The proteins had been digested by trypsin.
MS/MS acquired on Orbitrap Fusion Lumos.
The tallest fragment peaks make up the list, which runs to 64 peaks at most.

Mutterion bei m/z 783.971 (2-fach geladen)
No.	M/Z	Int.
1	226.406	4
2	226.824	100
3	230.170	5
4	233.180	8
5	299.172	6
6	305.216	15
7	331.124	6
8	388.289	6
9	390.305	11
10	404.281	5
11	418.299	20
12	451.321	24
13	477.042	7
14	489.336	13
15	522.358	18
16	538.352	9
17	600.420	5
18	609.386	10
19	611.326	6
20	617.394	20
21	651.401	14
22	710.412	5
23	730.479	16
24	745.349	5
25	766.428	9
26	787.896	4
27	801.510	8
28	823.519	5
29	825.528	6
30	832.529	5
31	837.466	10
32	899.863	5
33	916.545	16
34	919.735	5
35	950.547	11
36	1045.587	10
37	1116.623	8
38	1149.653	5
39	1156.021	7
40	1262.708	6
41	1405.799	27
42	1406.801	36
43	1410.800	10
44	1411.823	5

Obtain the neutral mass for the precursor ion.
The value is 1565.927 Da, the product of (m/z − 1.00728) and 2.

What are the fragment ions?
y1 +K(tmtpro) = 451.321, y2 +A = 522.358, y3 +E = 651.401, y4 +D = 766.428, y5 +A = 837.466, y6 +L = 950.547, y8 +AQ = 1149.653, b1 +(tmtpro)-L = 418.299, b2 +A = 489.336, b3 +Q = 617.394, b4 +L = 730.479, b5 +A = 801.510, b6 +D = 916.545, b7 +E = 1045.587, b8 +A = 1116.623, a1 = 390.305, cleaved tag = 305.216

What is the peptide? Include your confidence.
(tmtpro)-LAQLADEAK(tmtpro) (near certain, 99%)

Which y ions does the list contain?
y1, y2, y3, y4, y5, y6 and y8.

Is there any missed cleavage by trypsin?
None were missed.